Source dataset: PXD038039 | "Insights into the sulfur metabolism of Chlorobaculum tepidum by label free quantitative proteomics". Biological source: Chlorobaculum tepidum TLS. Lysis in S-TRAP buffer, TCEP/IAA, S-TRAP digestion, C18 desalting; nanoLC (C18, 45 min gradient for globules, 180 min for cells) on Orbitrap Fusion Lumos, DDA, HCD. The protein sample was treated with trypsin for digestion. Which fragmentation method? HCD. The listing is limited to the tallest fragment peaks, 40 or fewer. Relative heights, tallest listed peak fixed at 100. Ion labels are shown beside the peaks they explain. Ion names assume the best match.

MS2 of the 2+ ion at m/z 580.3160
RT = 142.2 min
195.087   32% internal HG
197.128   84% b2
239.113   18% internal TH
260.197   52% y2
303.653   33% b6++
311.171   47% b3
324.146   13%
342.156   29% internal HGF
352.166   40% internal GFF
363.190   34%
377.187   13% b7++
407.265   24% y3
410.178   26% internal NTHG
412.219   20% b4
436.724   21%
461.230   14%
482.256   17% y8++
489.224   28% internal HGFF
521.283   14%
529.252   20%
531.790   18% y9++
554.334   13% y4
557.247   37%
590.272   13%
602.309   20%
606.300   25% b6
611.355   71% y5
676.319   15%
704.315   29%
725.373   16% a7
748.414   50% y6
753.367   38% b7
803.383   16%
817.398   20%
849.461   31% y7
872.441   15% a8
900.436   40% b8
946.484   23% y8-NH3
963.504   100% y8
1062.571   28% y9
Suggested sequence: PVNTHGFFLK
Confidence: 0.99
Other candidates: none in contention
PTMs: none
Molecular formula: C56H82N14O13
Monoisotopic mass: 1158.6186 Da
Precursor mass error: -1.0 ppm
Backbone bonds with an ion: 8 of 9
Measured neutral mass: 1158.617 Da
Termini: one end was not made by the enzyme
Order taken from the database: L9-K10